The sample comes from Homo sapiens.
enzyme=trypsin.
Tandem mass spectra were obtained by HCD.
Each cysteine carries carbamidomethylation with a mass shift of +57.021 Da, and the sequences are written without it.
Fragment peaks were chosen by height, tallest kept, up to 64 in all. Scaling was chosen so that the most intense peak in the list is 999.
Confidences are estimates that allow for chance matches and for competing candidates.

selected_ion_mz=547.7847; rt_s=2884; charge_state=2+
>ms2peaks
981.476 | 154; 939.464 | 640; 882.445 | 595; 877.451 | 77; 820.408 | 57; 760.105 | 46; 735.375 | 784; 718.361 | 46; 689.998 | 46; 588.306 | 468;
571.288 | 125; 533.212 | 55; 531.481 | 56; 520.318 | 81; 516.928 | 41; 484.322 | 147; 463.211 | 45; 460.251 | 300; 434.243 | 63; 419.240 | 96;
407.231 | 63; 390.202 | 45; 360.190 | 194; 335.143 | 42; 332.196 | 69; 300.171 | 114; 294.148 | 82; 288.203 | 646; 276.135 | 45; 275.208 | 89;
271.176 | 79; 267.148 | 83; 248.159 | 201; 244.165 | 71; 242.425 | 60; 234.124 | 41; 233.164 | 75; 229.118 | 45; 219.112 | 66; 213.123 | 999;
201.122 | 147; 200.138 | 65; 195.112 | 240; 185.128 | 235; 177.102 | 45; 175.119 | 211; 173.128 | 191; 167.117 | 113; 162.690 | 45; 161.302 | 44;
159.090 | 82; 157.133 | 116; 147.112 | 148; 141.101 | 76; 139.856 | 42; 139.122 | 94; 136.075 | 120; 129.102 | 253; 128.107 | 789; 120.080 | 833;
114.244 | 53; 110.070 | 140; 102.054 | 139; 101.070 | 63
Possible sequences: {"(ac)-IGFFQGDIR": "99%"}
Formula: C51H75N13O14
Intensity explained: 65%
Cleavages seen: 7 of 8
Order not shown by the fragments: G6-D7
Ions assigned:
m/z 213.12: b2
m/z 120.08: F immonium
m/z 128.11: a1
m/z 735.38: y6
m/z 288.20: y2
m/z 939.46: y8
m/z 882.45: y7
m/z 588.31: y5
m/z 460.25: y4
m/z 195.11: b2-H2O
m/z 185.13: a2
m/z 175.12: y1
m/z 360.19: b3
m/z 201.12: internal DI-CO
m/z 271.18: y2-NH3
m/z 332.20: a3
m/z 101.07: Q immonium
m/z 276.14: internal FQ
m/z 229.12: internal DI